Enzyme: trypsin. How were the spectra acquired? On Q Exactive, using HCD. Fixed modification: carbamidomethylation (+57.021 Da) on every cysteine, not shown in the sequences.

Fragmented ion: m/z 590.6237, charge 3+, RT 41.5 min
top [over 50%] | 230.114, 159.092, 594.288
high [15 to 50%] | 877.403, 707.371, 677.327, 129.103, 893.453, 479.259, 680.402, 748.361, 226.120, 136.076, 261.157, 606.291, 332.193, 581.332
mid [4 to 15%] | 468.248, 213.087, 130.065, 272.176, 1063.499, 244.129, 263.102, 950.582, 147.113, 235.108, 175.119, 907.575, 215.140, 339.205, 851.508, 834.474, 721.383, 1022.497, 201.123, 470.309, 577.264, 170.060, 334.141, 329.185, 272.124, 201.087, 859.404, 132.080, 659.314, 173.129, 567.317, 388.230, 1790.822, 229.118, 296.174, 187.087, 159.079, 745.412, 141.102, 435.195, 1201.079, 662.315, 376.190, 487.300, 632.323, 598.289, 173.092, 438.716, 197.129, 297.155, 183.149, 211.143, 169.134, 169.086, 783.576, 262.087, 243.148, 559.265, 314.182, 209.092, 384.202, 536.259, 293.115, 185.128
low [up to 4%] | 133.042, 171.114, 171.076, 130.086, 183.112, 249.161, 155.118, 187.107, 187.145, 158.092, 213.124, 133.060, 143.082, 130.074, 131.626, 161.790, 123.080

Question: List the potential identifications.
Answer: {"KNAYEAAEWIDFANK": "99%"}

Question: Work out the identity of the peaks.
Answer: y(1)-H2O+ (129.103); y(1)-NH3+ (130.086); Imm-Y (136.076); int AA (143.082); y(1)+ (147.113); Imm-W (159.092); int EA-CO (173.092); int EA (201.087); int ID-CO (201.123); b(2)-NH3+ (226.120); int ID (229.118); int AY (235.108); b(2)+ (243.148); y(2)-NH3+ (244.129); y(2)+ (261.157); int DF (263.102); int EAA (272.124); int YE (293.115); b(3)-H2O+ (296.174); b(3)-NH3+ (297.155); b(3)+ (314.182); y(3)+ (332.193); int DFA (334.141); int IDF (376.190); y(7)-NH3++ (438.716); y(4)+ (479.259); y(5)-NH3+ (577.264); y(5)+ (594.288); b(5)+ (606.291); b(6)-H2O+ (659.314); b(6)+ (677.327); y(6)+ (707.371); b(7)+ (748.361); b(8)-H2O+ (859.404); b(8)+ (877.403); y(7)+ (893.453); y(8)+ (1022.497); b(9)+ (1063.499)